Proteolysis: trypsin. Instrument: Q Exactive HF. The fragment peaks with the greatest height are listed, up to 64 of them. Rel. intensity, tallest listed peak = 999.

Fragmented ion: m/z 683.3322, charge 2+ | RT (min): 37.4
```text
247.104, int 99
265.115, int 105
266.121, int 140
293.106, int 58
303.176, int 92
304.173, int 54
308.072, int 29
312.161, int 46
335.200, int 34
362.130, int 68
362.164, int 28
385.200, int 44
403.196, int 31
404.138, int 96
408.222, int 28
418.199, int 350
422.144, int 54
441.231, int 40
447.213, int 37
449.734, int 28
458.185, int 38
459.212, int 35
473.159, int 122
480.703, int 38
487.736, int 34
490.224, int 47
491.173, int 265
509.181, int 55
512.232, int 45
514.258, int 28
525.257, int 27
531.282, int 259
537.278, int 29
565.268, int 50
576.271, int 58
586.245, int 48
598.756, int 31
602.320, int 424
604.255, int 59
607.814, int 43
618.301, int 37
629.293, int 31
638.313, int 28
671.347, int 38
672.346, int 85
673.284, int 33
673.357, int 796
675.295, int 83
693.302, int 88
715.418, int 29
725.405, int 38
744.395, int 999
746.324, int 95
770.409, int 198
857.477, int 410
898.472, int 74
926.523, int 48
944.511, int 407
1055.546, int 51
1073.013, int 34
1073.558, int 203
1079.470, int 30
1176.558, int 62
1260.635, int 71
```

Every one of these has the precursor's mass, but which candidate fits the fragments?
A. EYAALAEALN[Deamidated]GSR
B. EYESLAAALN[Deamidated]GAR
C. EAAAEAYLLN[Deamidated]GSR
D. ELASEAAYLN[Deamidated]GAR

B, which is EYESLAAALN[Deamidated]GAR. Number of matched b and y ions: 2 for A, 12 for B, 0 for C and 3 for D.

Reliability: secure
Ion assignments:
303.18 → y3
418.20 → y4
531.28 → y5
602.32 → y6
673.36 → y7
744.40 → y8
857.48 → y9
944.51 → y10
1073.56 → y11
537.28 → y11++
293.11 → b2
509.18 → b4
693.30 → b6
514.26 → y5-NH3
1055.55 → y11-H2O
404.14 → b3-H2O
491.17 → b4-H2O
604.26 → b5-H2O
675.30 → b6-H2O
746.32 → b7-H2O
265.12 → a2